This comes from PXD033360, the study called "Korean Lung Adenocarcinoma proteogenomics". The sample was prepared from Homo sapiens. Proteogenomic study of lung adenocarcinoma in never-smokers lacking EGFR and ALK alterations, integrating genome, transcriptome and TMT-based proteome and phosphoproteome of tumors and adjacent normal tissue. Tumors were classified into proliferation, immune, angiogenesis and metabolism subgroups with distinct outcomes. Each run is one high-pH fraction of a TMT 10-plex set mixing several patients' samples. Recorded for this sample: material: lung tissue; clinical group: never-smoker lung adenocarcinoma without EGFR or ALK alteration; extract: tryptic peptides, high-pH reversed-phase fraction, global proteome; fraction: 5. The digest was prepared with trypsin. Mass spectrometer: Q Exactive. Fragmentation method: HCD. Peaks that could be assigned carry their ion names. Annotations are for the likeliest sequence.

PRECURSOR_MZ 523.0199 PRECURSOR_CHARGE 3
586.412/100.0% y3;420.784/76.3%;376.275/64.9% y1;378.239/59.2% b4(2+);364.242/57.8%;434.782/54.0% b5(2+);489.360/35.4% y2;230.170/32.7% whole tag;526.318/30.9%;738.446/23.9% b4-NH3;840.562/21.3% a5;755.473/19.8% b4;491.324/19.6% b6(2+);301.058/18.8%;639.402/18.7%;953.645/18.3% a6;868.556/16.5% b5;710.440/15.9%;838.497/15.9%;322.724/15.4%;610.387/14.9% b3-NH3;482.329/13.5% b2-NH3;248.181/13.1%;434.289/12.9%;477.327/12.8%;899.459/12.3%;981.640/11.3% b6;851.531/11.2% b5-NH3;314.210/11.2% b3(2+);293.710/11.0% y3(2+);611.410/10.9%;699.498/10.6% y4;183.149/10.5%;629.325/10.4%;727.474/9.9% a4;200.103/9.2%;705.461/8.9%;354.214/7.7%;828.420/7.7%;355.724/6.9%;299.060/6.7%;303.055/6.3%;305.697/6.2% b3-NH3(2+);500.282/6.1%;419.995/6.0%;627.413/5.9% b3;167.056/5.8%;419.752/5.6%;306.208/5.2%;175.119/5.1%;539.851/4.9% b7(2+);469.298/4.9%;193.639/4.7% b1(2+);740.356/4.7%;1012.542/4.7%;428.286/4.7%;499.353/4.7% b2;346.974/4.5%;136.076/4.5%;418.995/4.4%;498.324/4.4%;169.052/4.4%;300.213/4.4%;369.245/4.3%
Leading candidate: [TMT6plex]-RLQQLLPLK[TMT6plex]
Match probability: 0.99
Modified residues: a TMT 6/10/11-plex tag on the N-terminus and a TMT 6/10/11-plex tag on K9
Theoretical neutral mass: 1566.0387 Da
Mass error: -0.5 ppm
Bonds covered: 8 of 8